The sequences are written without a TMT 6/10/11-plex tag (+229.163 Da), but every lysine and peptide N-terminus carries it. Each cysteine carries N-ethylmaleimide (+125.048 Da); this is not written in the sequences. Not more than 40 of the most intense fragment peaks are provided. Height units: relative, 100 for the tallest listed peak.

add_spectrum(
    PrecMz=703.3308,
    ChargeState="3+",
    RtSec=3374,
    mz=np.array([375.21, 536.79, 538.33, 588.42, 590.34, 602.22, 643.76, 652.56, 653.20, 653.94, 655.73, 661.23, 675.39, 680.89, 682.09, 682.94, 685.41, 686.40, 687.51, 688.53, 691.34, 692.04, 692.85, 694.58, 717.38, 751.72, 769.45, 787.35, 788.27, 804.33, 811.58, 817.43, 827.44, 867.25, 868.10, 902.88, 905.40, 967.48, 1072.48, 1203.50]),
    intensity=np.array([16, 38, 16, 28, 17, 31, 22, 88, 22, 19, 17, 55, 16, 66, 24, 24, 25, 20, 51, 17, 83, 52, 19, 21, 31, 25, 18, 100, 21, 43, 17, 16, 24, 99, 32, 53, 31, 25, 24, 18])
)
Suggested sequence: DCLTPMGMTSENVAER
Reliability: 99%
Other possibilities: nothing close
Mods: only the fixed ones
Molecular formula: C83[13C]4H143N22[15N]O31S3
Calculated mass: 2106.9587 Da
Protein match: 3-ketoacyl-CoA thiolase A, peroxisomal (Acaa1a, Q921H8)
Assignments: b4 787.35, b13++ 867.25, b9++ or y12-H2O++ 652.56, y12++ 661.23, b14++ 902.88, b10-H2O++ 687.51, y7 804.33, y8 905.40, y6 717.38, b8++ 602.22, y5 588.42, b11-H2O++ 751.72, b15++ 967.48, b7 1072.48, b9-H2O++ 643.76, b4 M+1 788.27, b8 1203.50, y10-H2O++ 538.33, y3 375.21

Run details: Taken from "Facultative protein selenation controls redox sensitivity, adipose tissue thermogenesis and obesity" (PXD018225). The sample comes from Mus musculus. Protein digestion was performed with trypsin. The fragmentation method was CID, and the measurements were made on LTQ Orbitrap Velos. Fragment m/z values are accurate only to about 0.5.